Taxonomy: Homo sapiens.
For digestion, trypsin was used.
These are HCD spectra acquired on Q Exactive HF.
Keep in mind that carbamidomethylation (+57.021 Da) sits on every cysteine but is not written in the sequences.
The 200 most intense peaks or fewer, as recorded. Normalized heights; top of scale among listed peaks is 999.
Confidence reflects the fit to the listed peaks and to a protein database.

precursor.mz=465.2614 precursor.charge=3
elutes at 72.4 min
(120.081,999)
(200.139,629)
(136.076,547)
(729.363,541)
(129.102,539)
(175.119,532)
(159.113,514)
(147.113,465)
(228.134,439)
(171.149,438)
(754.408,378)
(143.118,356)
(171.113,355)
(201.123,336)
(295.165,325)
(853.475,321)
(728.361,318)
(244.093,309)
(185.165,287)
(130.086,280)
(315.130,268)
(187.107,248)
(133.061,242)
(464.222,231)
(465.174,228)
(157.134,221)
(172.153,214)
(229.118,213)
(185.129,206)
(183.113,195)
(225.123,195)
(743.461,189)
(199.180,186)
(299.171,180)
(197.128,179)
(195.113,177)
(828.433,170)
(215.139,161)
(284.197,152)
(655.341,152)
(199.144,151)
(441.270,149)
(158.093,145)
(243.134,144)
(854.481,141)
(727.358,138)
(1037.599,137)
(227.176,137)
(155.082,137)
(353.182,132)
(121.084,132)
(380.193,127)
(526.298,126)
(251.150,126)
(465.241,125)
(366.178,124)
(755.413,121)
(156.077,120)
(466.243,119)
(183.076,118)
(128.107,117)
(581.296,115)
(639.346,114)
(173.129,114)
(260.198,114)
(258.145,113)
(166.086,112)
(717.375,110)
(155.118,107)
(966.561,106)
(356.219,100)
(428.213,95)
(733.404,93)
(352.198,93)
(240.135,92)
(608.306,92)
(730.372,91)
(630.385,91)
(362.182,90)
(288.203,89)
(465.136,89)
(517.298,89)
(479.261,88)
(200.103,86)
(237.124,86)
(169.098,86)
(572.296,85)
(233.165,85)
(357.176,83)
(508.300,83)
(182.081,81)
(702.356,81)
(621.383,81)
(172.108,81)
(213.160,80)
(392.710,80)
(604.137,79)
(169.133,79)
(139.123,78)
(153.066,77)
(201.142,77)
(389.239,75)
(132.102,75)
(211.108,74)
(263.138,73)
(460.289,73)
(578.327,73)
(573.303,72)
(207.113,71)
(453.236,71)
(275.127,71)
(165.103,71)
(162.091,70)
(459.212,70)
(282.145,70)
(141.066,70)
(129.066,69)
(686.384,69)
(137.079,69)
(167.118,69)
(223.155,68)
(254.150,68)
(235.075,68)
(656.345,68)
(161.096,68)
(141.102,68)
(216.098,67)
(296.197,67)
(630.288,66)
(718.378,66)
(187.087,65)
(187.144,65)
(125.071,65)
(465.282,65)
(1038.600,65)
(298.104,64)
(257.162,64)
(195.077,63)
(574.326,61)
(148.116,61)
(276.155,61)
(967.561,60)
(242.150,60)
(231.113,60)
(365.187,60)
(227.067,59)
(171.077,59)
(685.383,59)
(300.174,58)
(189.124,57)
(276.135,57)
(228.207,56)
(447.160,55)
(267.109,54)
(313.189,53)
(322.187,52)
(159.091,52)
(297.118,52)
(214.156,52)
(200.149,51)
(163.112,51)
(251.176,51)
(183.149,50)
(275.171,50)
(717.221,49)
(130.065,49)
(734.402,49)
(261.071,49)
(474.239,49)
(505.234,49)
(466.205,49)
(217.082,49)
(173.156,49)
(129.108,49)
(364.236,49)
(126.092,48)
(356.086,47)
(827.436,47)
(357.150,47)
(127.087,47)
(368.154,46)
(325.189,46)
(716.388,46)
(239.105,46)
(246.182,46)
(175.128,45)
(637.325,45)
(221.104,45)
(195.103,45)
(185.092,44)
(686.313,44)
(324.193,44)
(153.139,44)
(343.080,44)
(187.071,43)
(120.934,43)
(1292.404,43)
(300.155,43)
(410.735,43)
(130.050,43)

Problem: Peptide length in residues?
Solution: 12 amino acid residues.

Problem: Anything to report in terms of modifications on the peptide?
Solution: No, nothing to report.

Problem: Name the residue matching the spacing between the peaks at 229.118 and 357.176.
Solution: Delta = 128.058; match: glutamine (Q) (residue mass 128.059).

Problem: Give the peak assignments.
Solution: 129.102 = y1-H2O | 147.113 = y1 | 754.408 = y6 | 201.123 = a2 | 853.475 = y7 | 130.086 = y1-NH3 | 229.118 = b2 | 655.341 = y5 | 854.481 = y7 13C | 1037.599 = y9 | 526.298 = y4 | 755.413 = y6 13C | 258.145 = y2-H2O | 966.561 = y8 | 428.213 = b4 | 357.176 = b3 | 389.239 = y3 | 211.108 = b2-H2O | 656.345 = y5 13C | 1038.600 = y9 13C | 574.326 = y10-H2O²⁺ | 148.116 = y1 13C | 276.155 = y2 | 967.561 = y8 13C | 130.065 = y2-NH3²⁺ | 637.325 = y5-H2O

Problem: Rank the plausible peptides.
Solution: {"LDQALVVEHIEK": 0.99}